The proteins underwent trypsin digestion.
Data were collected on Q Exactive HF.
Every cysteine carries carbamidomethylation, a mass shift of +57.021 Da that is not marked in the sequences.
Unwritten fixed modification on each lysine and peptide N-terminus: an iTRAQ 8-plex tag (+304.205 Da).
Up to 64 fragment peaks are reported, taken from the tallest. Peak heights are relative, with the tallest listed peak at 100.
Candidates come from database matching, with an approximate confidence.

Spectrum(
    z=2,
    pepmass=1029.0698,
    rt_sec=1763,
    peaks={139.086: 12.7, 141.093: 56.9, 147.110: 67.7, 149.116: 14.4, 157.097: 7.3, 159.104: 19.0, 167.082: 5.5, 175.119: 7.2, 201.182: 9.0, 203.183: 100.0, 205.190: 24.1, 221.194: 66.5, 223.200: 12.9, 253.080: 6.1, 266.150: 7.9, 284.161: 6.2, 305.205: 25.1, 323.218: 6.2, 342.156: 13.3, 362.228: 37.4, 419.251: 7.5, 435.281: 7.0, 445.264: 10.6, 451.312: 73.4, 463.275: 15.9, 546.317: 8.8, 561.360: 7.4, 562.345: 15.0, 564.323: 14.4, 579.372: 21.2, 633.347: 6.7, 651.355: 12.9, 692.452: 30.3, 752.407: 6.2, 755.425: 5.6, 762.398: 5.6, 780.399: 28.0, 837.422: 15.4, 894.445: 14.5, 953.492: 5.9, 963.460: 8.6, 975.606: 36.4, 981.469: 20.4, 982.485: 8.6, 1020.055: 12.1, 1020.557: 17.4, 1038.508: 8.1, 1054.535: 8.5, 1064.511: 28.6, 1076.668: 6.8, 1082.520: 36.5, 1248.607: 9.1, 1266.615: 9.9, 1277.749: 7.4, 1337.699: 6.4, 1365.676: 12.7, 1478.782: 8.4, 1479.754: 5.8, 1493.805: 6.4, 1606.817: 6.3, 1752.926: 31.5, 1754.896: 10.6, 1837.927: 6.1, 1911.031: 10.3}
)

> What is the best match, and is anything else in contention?
GTTSEGGSTPSVLQK [firm]

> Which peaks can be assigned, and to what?
- y1, 451.31
- b1, 362.23
- b9, 1082.52
- y6, 975.61
- y3, 692.45
- b9-18, 1064.51
- b5, 780.40
- y2, 579.37
- b8, 981.47
- prec-17^2, 1020.56
- b2, 463.28
- b6, 837.42
- y2-17, 562.35
- b7, 894.45
- b3, 564.32
- b4, 651.36
- b12, 1365.68
- prec-18^2, 1020.06
- b2-18, 445.26
- b11, 1266.62
- b11-18, 1248.61
- b3-18, 546.32
- b8-18, 963.46
- b13, 1478.78
- internal PSV-18, 266.15
- y2-18, 561.36
- y10, 1277.75
- a2, 435.28
- y7, 1076.67
- b4-18, 633.35
- y12, 1493.81
- b14, 1606.82
- a5, 752.41
- internal PSV, 284.16
- b5-18, 762.40